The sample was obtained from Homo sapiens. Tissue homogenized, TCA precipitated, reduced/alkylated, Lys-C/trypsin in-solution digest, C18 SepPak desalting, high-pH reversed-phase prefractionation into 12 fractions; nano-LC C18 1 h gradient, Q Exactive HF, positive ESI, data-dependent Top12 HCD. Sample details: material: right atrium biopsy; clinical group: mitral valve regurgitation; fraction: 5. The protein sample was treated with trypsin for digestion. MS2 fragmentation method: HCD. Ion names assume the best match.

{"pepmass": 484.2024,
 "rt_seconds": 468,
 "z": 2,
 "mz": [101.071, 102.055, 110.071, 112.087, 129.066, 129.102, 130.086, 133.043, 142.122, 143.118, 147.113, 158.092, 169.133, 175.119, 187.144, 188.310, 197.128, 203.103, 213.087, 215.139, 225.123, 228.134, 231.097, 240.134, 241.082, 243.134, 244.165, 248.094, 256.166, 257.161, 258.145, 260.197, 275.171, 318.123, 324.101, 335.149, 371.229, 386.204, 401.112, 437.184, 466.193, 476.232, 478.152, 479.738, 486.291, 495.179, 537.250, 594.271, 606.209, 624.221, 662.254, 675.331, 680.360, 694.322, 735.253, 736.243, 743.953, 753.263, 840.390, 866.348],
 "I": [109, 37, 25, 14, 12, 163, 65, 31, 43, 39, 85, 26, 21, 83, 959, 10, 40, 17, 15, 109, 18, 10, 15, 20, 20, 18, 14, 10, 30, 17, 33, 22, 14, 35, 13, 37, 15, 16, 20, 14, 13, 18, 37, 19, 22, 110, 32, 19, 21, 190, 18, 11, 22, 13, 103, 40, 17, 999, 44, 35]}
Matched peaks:
y1 +R 175.119
y2 +C(+57.02) 335.149
y3 +C(+57.02) 495.179
y4 +E 624.221
y5 +E 753.263
y6 +I 866.348
b2 +TI 215.139
y1-NH3 158.092
y2-NH3 318.123
y3-NH3 478.152
y4-H2O 606.209
y5-H2O 735.253
y5-NH3 736.243
b2-H2O 197.128
a2 187.144
int. IE-H2O 225.123
int. IE 243.134
E immonium 102.055
R-NH3 immonium 112.087
C(cam) immonium 133.043
Shortlist:
1) TIEEC(+57.02)C(+57.02)R, secure, 99%
Mods: carbamidomethylation on C5 and carbamidomethylation on C6
Bonds covered: 6 of 6
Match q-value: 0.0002
From protein: Tripartite motif-containing protein 55 (TRIM55, Q9BYV6)
Residues: 199-205
Species: Homo sapiens
Stretches of unproven order: none